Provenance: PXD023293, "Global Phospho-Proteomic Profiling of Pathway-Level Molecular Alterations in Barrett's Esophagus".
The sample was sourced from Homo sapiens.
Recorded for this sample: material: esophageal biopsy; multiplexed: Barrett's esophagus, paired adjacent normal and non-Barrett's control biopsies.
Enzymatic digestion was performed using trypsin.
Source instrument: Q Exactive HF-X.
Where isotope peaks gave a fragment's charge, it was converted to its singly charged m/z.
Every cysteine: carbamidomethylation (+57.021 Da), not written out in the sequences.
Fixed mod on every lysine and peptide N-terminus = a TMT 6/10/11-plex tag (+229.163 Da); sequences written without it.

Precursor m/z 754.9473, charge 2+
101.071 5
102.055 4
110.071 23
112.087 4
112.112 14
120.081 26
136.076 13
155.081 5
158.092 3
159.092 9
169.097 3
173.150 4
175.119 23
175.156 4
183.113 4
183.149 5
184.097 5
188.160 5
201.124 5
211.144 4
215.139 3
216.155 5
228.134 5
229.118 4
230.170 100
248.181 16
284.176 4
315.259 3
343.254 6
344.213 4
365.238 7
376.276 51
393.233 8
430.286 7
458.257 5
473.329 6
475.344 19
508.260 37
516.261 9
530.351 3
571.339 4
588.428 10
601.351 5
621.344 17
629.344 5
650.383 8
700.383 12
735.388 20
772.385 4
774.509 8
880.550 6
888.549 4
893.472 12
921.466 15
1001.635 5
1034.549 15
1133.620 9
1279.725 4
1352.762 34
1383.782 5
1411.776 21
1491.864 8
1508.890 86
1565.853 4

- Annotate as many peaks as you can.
  376.276 (y1 +K); 475.344 (y2 +V); 588.428 (y3 +L); 774.509 (y4 +W); 888.549 (y5 +N); 1001.635 (y6 +L); 393.233 (b1 +Y); 508.260 (b2 +D); 621.344 (b3 +L); 735.388 (b4 +N); 921.466 (b5 +W); 1034.549 (b6 +L); 1133.620 (b7 +V); 365.238 (a1); 893.472 (a5); 1508.890 (precursor); 136.076 (immonium Y); 159.092 (immonium W); 230.170 (whole tag)

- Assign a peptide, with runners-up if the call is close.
  YDLNWLVK
How sure: 99%

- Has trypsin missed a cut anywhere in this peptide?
  No missed sites.

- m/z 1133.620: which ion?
  The ion b7 accounts for m/z 1133.620: the first 7 residues (YDLNWLV), charge 1+.